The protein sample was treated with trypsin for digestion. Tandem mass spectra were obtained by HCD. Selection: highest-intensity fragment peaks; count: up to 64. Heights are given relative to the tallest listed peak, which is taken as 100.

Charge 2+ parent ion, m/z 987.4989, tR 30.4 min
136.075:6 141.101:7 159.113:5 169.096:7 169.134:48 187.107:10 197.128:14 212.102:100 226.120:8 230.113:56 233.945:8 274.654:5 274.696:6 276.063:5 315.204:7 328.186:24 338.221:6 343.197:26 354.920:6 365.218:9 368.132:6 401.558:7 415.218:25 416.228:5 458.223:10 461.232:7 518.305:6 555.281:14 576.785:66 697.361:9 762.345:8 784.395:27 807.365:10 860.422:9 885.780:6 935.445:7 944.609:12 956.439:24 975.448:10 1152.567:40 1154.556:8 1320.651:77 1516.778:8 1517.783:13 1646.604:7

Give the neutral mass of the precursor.
It comes to 1972.983 Da, via (m/z − 1.00728) × 2.

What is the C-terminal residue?
Lysine (K).

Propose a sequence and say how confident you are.
[Carbamyl]-SVIDPVPAPVGDSHVDGAAK - high, 99%

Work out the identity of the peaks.
461.232 -> y5+ | 697.361 -> y7+ | 784.395 -> y8+ | 956.439 -> y10+ | 1152.567 -> y12+ | 576.785 -> y12++ | 1320.651 -> y14+ | 1516.778 -> y16+ | 230.113 -> b2+ | 343.197 -> b3+ | 458.223 -> b4+ | 555.281 -> b5+ | 212.102 -> b2-H2O+ | 315.204 -> a3+ | 141.101 -> int PA-CO | 169.096 -> int PA | 169.134 -> int PV-CO | 197.128 -> int PV | 328.186 -> int VID | 365.218 -> int PVPA | 1517.783 -> y16+ isotope